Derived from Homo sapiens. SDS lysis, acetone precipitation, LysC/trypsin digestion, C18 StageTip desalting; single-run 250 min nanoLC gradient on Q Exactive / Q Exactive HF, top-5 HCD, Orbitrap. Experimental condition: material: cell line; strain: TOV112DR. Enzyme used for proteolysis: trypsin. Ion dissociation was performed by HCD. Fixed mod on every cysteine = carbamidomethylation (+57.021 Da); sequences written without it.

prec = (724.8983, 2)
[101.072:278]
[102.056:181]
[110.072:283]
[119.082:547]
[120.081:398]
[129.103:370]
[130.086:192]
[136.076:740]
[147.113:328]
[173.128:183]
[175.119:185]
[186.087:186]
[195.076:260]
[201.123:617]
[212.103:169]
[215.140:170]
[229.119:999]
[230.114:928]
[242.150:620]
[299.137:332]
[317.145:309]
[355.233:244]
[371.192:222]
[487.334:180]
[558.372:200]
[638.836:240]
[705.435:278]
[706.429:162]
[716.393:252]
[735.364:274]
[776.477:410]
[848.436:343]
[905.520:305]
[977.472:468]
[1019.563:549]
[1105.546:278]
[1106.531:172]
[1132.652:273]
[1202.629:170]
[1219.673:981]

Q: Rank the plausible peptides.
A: TQSLNEAFAALRK
Chance of being right: 0.99

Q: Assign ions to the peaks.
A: y11+ = 1219.673; b2+ = 230.114; int(SL) = 201.123; y9+ = 1019.563; y7+ = 776.477; imm F = 120.081; y1-H2O+ = 129.103; b3-H2O+ = 299.137; y1+ = 147.113; b3+ = 317.145; y8+ = 905.520; imm Q = 101.072; y6+ = 705.435; y10+ = 1132.652; y5+ = 558.372; y1-NH3+ = 130.086; int(SL-CO) = 173.128; imm E = 102.056; y4+ = 487.334; b2-H2O+ = 212.103

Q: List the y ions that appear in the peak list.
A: y1, y4, y5, y6, y7, y8, y9, y10 and y11.